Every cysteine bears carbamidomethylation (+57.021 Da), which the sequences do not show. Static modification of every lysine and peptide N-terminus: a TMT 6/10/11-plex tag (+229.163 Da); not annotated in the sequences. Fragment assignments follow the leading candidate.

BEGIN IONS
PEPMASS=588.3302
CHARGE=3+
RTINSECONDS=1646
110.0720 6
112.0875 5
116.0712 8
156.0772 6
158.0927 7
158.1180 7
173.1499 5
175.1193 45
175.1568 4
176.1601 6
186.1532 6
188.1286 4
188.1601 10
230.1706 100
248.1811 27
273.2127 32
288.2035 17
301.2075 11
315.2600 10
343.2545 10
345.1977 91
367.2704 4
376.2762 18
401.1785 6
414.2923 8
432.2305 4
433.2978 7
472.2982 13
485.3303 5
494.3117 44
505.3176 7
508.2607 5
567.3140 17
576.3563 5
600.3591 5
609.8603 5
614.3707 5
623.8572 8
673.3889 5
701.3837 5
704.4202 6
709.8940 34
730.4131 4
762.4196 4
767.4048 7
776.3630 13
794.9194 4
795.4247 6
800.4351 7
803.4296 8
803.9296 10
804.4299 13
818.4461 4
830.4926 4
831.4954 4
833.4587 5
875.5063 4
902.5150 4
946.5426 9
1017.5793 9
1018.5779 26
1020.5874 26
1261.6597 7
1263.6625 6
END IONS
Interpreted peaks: 175.1193 is y1, 494.3117 is y6²⁺, 709.8940 is y10²⁺, 345.1977 is b1, 432.2305 is b2, 776.3630 is b5, 567.3140 is b6²⁺, 623.8572 is b7²⁺, 673.3889 is b8²⁺, 730.4131 is b9²⁺, 158.0927 is y1-NH3, 401.1785 is y3-NH3, 701.3837 is y10-NH3²⁺, 112.0875 is R-NH3 immonium, 230.1706 is intact tag
First choice: N(deam)SQTDKLVNER 99%
Mods: deamidation on N1
Elemental formula: C68[13C]8H129N19[15N]2O26
Calculated monoisotopic mass: 1761.9627 Da
Bond coverage: 8 of 10
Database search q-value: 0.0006
Protein: Sodium/potassium-transporting ATPase subunit alpha-2 (Atp1a2, Q6PIE5)
Location: 835-845
Order taken from the database: Q3-D5

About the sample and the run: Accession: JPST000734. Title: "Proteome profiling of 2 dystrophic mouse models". The sample was taken from Mus musculus. The peptides come from proteins digested with trypsin. Note that the data were acquired on Q Exactive with HCD fragmentation.